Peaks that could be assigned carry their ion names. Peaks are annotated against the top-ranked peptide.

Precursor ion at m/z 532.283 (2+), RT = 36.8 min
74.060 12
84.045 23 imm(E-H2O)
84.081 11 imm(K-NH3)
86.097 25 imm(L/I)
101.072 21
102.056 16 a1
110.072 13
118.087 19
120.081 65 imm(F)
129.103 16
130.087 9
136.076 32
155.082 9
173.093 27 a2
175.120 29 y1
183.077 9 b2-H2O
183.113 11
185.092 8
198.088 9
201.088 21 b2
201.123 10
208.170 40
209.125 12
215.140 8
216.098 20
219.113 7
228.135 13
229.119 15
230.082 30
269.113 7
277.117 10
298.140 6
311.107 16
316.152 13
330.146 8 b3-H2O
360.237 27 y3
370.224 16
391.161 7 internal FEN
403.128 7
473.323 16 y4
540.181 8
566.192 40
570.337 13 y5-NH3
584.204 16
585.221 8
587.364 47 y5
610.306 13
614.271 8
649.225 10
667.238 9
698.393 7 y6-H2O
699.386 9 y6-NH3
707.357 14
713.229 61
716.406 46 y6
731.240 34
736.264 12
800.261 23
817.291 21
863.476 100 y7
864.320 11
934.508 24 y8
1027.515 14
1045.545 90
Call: EAFENLGKR
Match confidence: 0.99
Alternative assignments: none close
Modifications: none; Molecular formula: C46H74N14O15; Explained intensity: 40%; Bonds covered: 7 of 8; Protein match: Holliday junction recognition protein (HJURP, Q8NCD3); Protein's organism: Homo sapiens; Residues whose order the peaks leave open: G7-K8

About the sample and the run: Sample: Homo sapiens. Sample details: extract: MHC class I immunoprecipitated peptides. Note that the peptides were measured with no protease digestion. MS/MS acquired on orbitrap.